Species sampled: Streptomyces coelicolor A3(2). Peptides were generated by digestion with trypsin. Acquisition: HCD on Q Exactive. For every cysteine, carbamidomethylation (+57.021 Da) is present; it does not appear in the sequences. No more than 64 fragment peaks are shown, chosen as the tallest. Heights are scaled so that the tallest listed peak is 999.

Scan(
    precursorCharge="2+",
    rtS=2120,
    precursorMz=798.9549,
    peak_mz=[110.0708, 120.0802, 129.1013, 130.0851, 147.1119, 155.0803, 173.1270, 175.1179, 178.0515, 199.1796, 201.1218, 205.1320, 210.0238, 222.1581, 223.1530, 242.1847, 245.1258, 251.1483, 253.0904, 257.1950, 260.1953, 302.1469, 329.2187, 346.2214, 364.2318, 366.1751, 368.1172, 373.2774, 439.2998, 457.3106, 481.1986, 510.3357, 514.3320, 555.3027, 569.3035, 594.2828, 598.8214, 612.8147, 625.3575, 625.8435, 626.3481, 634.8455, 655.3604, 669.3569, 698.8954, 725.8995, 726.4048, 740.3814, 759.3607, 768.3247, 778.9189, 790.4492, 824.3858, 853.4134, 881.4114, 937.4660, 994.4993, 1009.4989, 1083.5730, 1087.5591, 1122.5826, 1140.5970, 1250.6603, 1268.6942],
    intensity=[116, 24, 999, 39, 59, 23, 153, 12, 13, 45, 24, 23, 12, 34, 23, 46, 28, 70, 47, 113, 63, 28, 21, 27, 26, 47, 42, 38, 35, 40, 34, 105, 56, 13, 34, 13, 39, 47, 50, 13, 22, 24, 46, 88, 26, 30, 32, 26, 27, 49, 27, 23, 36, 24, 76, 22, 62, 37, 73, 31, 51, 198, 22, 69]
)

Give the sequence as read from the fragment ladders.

With a charge of 2+, the precursor at m/z 798.9549 amounts to 1595.895 Da as a neutral molecule.

From a start of water plus a proton (19.018), the y ions read from the C-terminal end:
y1 147.1119: +128.0941 = K
y2 260.1953: +113.0834 = L/I
y3 373.2774: +113.0821 = L/I
y4 510.3357: +137.0583 = H
y5 625.3575: +115.0218 = D
y6 740.3814: +115.0239 = D
y 1083.5730: +343.1916 = unidentified residues
y 1140.5970: +57.0240 = G
y 1268.6942: +128.0972 = K
Delta (MH+ - last y): 328.21 = unidentified residues

b series, read from the N-terminus, beginning at a proton (1.007):
b2 201.1218: +200.1145 = a gap that could be L/I + S, or T + V
b3 329.2187: +128.0969 = K
b4 457.3106: +128.0919 = K
b5 514.3320: +57.0214 = G
b 1087.5591: +573.2271 = unidentified residues

These steps get as far as <gap 200.1145>KKG<gap 343.1916>DDHLLK, leaving the gaps open. I and L are not distinguished.

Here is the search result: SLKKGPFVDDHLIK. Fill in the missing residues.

200.1145: SL, 200.116 by calculation
343.1916: PFV, 343.190 by calculation
The peptide's calculated mass is 1595.904 Da.

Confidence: 99%
Fragment matches: 129.1013 = y1-H2O, 1140.5970 = y10, 173.1270 = a2, 110.0708 = H immonium, 257.1950 = KK internal, 510.3357 = y4, 669.3569 = b12^2, 1083.5730 = y9, 251.1483 = HL internal, 1268.6942 = y11, 260.1953 = y2, 147.1119 = y1, 514.3320 = b5, 1122.5826 = y10-H2O, 625.3575 = y5, 366.1751 = DHL internal, 612.8147 = b11^2, 253.0904 = DH internal, 242.1847 = y2-H2O, 368.1172 = DDH internal, 457.3106 = b4, 130.0851 = y1-NH3, 373.2774 = y3, 439.2998 = b4-H2O, 481.1986 = DDHL internal, 726.4048 = b13^2+i, 1087.5591 = b10, 725.8995 = b13^2, 245.1258 = PF internal, 302.1469 = GPF internal, 364.2318 = HLI internal, 740.3814 = y6, 698.8954 = y12^2, 634.8455 = y11^2, 201.1218 = b2, 120.0802 = F immonium, 223.1530 = HL-CO internal, 790.4492 = prec-NH3^2, 155.0803 = GP internal, 329.2187 = b3, 625.8435 = y11-H2O^2